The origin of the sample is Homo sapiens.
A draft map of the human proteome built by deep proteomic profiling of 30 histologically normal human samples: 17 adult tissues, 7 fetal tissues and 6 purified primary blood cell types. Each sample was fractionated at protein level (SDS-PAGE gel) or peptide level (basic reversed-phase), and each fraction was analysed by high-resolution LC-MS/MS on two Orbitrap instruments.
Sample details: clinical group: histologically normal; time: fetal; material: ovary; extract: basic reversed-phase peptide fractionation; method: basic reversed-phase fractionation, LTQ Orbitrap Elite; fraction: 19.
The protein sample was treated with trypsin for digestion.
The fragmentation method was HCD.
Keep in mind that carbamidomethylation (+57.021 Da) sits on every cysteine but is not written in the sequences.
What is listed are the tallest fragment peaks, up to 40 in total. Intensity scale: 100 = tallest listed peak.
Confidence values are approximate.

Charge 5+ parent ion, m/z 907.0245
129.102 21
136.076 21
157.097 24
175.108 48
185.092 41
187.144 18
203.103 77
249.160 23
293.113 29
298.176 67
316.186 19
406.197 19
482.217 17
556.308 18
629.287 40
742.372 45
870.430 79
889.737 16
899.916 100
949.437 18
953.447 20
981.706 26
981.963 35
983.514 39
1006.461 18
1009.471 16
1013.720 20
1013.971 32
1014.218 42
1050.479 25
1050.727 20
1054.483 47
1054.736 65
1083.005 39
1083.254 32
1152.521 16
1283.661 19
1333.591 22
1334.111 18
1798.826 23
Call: TTIYEIQDDRGKMDVVGTGQCHNIPCEEGDKLQLFCFR as its M+1 isotope
Assignment confidence: 80%
Not ruled out: TTIYEIQDDRGKMDVVGTGQCHN[Deamidated]IPCEEGDKLQLFCFR (10%)
Measured neutral mass: 4530.086 Da (M+1 peak)
Peak labels for the leading candidate: y14^2 (899.916) | y6 (870.430) | b2 (203.103) | b3-18 (298.176) | a2 (175.108) | y5 (742.372) | b2-18 (185.092) | y4 (629.287) | y7 (983.514) | internal-YE (293.113) | internal-VG (157.097) | y14 (1798.826) | y22^2 (1333.591) | immonium Y (136.076) | internal-VG-28 (129.102) | b3 (316.186) | y10 (1283.661) | internal-IYE (406.197) | y8^2 (556.308) | y3 (482.217)